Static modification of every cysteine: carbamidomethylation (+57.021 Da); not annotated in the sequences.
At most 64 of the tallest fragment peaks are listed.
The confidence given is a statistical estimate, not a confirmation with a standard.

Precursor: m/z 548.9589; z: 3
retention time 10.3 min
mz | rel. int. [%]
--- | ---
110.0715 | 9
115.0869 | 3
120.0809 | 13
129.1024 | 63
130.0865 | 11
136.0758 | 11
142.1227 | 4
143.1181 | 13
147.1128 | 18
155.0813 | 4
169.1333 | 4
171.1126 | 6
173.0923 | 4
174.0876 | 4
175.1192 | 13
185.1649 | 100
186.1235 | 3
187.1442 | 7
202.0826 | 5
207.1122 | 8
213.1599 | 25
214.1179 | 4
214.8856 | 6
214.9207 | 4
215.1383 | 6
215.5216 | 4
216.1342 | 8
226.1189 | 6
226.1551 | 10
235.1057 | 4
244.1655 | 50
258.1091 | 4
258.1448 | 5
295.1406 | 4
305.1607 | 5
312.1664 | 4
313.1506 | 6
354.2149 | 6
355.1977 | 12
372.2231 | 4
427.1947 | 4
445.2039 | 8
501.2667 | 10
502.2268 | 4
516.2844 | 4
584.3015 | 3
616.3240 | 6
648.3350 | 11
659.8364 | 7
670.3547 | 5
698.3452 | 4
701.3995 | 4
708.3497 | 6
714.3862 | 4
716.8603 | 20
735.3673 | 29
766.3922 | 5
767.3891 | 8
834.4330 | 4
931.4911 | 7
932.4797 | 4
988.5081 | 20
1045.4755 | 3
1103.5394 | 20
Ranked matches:
1. LVNSKDGPVSFEQPK: almost certain
Formula: C73H117N19O24
Mass error: +1.8 ppm
Matched intensity: 76%
Bonds covered: 14 of 14
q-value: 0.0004
Source protein: Ribulose bisphosphate carboxylase/oxygenase activase, chloroplastic (LOC100836073, I1IJ15)
Residues: 364-378
Taxon: Brachypodium distachyon
Neutral mass: 1643.855 Da
Explained peaks: y1 147.1128; y2 244.1655; y3 372.2231; y4 501.2667; y5 648.3350; y6 735.3673; y7 834.4330; y8 931.4911; y9 988.5081; y10 1103.5394; y11^2+ 616.3240; y12^2+ 659.8364; y13^2+ 716.8603; y14^2+ 766.3922; b2 213.1599; y1-18 129.1024; y1-17 130.0865; y2-18 226.1551; y3-18 354.2149; y3-17 355.1977; y13-17^2+ 708.3497; a2 185.1649; int(GP) 155.0813; int(NS-28) 174.0876; int(VN-28) 186.1235; int(NS) 202.0826; int(SF-28) 207.1122; int(VN) 214.1179; int(SK) 216.1342; int(QP) 226.1189; int(SF) 235.1057; int(EQ) 258.1091; int(NSKD) 445.2039; int(FEQP) 502.2268; imm. F 120.0809

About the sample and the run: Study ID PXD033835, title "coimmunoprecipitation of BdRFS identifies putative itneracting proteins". Organism: Brachypodium distachyon. Digested with trypsin. Measured on Q Exactive HF (HCD).